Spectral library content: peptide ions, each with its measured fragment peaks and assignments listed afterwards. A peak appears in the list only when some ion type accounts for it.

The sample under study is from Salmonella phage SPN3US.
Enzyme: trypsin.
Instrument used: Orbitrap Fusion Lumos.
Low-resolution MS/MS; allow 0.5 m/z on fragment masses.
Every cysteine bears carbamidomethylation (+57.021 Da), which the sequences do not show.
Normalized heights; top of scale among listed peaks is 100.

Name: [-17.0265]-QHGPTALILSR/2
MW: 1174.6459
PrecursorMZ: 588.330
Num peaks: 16
157.2 51 y1-H2O
175.1 40 y1
221.1 42 a2
249.1 100 b2
262.1 19 y2
306.1 52 b3
375.3 29 y3
486.2 17 b5-H2O
487.2 19 b5-NH3
488.4 26 y4
504.2 16 b5
575.3 17 b6
601.5 29 y5
773.5 13 y7
870.5 23 y8
927.5 24 y9
Assignment confidence: very high, 99%

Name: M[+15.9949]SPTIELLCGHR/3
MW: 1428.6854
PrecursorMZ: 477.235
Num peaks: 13
110.2 11 imm H
120.2 100 a1
175.2 50 y1
185.3 18 y3++
235.2 16 b2
312.3 10 y2
369.3 13 y3
378.3 15 y6++
598.5 7 y10++
642.4 17 y5
755.4 8 y6
884.5 8 y7
997.6 7 y8
Assignment confidence: very high, 99%